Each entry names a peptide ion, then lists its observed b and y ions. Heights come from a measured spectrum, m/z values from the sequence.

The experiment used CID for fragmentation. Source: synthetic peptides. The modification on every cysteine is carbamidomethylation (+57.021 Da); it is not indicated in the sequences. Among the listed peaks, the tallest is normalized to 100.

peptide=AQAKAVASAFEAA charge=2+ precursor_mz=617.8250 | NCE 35
200.103 2 b(2)
271.140 2 b(3)
290.135 3 y(3)
399.235 4 b(4)
437.203 6 y(4)
470.272 4 b(5)
473.261 9 b(10) 2+
508.240 6 y(5)
518.277 1 y(11) 2+
537.783 67 b(11) 2+
569.341 23 b(6)
573.301 100 b(12) 2+
582.306 2 y(12) 2+
595.272 12 y(6)
640.378 23 b(7)
666.309 10 y(7)
727.410 10 b(8)
765.378 2 y(8)
798.447 19 b(9)
836.415 2 y(9)
945.515 15 b(10)
964.510 1 y(10)
1035.547 4 y(11)
1074.558 11 b(11)

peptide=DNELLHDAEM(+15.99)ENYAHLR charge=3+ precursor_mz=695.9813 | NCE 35
213.135 7 y(3) 2+
230.077 12 b(2)
248.653 3 y(4) 2+
288.203 13 y(2)
330.185 4 y(5) 2+
359.120 26 b(3)
387.206 9 y(6) 2+
425.262 32 y(3)
451.728 4 y(7) 2+
454.709 4 b(8) 2+
472.204 18 b(4)
496.299 69 y(4)
519.230 4 b(9) 2+
525.245 22 y(8) 2+
585.288 12 b(5)
589.767 6 y(9) 2+
592.748 13 b(10) 2+
625.285 21 y(10) 2+
659.362 44 y(5)
682.799 34 y(11) 2+
714.291 9 b(12) 2+
722.347 12 b(6)
751.328 100 y(12) 2+
773.405 32 y(6)
795.822 32 b(13) 2+
807.870 76 y(13) 2+
831.341 6 b(14) 2+
837.374 12 b(7)
864.412 51 y(14) 2+
899.870 24 b(15) 2+
902.448 19 y(7)
908.411 12 b(8)
928.933 22 y(15) 2+
956.413 19 b(16) 2+
985.955 1 y(16) 2+
1037.453 26 b(9)
1049.483 4 y(8)
1184.489 6 b(10)
1249.563 3 y(10)
1313.531 6 b(11)
1364.590 3 y(11)
1427.574 3 b(12)

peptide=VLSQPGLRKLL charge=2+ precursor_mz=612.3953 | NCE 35
213.160 10 b(2)
245.186 1 y(2)
300.192 4 b(3)
373.281 3 y(3)
398.774 14 y(7) 2+
426.259 2 b(8) 2+
428.250 4 b(4)
462.803 9 y(8) 2+
490.306 7 b(9) 2+
506.319 58 y(9) 2+
525.303 1 b(5)
529.382 9 y(4)
546.848 69 b(10) 2+
562.861 20 y(10) 2+
582.325 4 b(6)
642.466 2 y(5)
695.409 2 b(7)
699.488 5 y(6)
796.540 100 y(7)
851.510 5 b(8)
924.599 5 y(8)
979.605 7 b(9)
1011.631 18 y(9)
1092.689 2 b(10)

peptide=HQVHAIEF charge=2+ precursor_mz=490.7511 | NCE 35
166.086 17 y(1)
251.630 2 b(4) 2+
266.125 2 b(2)
287.148 7 b(5) 2+
295.129 9 y(2)
308.658 1 y(5) 2+
343.690 12 b(6) 2+
365.193 2 b(3)
408.213 100 y(3)
422.222 2 y(7) 2+
479.250 4 y(4)
502.252 6 b(4)
573.289 8 b(5)
616.309 2 y(5)
686.373 32 b(6)
715.377 2 y(6)
815.416 30 b(7)
843.436 2 y(7)

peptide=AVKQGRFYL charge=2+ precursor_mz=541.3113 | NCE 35
171.113 1 b(2)
299.208 3 b(3)
392.211 1 y(6) 2+
427.266 17 b(4)
456.259 100 y(7) 2+
484.288 2 b(5)
505.793 9 y(8) 2+
598.335 4 y(4)
655.356 42 y(5)
783.415 60 y(6)
911.510 12 y(7)

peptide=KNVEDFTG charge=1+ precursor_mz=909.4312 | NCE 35
324.155 3 y(3)
342.214 5 b(3)
439.182 2 y(4)
471.256 15 b(4)
568.225 20 y(5)
586.283 66 b(5)
667.293 3 y(6)
733.352 96 b(6)
781.336 13 y(7)
834.399 100 b(7)

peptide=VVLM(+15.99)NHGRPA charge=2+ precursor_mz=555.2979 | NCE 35
187.108 7 y(2)
199.144 5 b(2)
312.228 5 b(3)
326.170 5 y(6) 2+
343.209 4 y(3)
384.197 5 b(7) 2+
400.230 30 y(4)
456.229 83 y(8) 2+
459.264 15 b(4)
462.248 42 b(8) 2+
505.764 25 y(9) 2+
510.774 16 b(9) 2+
537.289 100 y(5)
573.307 9 b(5)
651.332 19 y(6)
710.365 24 b(6)
798.368 12 y(7)
911.452 19 y(8)
923.488 20 b(8)

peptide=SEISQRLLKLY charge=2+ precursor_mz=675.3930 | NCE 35
217.082 3 b(2)
295.165 6 y(2)
330.166 1 b(3)
423.260 8 y(3)
510.814 5 y(8) 2+
528.314 6 b(9) 2+
536.344 3 y(4)
567.356 18 y(9) 2+
584.856 100 b(10) 2+
649.428 1 y(5)
701.358 4 b(6)
805.529 2 y(6)
814.442 7 b(7)
927.526 41 b(8)
933.588 2 y(7)
1020.620 6 y(8)
1055.621 15 b(9)
1133.704 1 y(9)

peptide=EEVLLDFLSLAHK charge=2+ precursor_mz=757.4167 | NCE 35
259.092 9 b(2)
284.172 4 y(2)
355.209 11 y(3)
358.161 16 b(3)
468.293 13 y(4)
471.245 13 b(4)
522.298 7 y(9) 2+
555.325 47 y(5)
578.840 20 y(10) 2+
584.329 16 b(5)
628.374 40 y(11) 2+
668.409 29 y(6)
684.364 4 b(12) 2+
692.895 13 y(12) 2+
699.356 13 b(6)
815.477 42 y(7)
846.424 11 b(7)
930.504 100 y(8)
959.508 13 b(8)
1043.588 67 y(9)
1046.540 7 b(9)
1156.672 36 y(10)
1230.662 4 b(11)
1255.741 9 y(11)
1367.721 16 b(12)